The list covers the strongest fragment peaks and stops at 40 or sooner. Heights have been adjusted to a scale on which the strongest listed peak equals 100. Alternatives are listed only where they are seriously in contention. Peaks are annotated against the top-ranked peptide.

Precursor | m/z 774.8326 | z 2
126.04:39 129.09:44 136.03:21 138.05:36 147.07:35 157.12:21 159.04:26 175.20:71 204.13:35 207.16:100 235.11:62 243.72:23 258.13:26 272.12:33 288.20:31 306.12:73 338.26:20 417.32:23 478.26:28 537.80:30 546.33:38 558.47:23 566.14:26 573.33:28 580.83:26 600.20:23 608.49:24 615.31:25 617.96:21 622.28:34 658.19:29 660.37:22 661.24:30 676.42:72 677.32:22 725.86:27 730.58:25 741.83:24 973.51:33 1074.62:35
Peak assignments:
| m/z | ion |
|---|---|
| 175.20 | y1 |
| 288.20 | y2 |
| 417.32 | y3 |
| 546.33 | y4 |
| 661.24 | y5 |
| 622.28 | y10^2+ |
| 235.11 | b2 |
| 306.12 | b3 |
| 478.26 | b5 |
| 157.12 | y1-H2O |
| 973.51 | y8-H3PO4 |
| 1074.62 | y9-H3PO4 |
| 537.80 | y9-H3PO4^2+ |
| 573.33 | y10-H3PO4^2+ |
| 207.16 | a2 |
| 725.86 | p-H3PO4^2+ |
Match: SFAATDS(ph)KDEELR 0.95
Modifications: phosphorylation on S7; Elemental formula: C61H98N17O28P; Calculated mass: 1547.6505 Da; Share of listed intensity explained: 49%; Taxon: Mus musculus; Residues whose order the peaks leave open: S1-F2, A4-T5, D6-K8

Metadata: The material is from Mus musculus. What were the spectra measured on? Orbitrap Fusion Lumos. Low-resolution MS/MS; allow 0.5 m/z on fragment masses.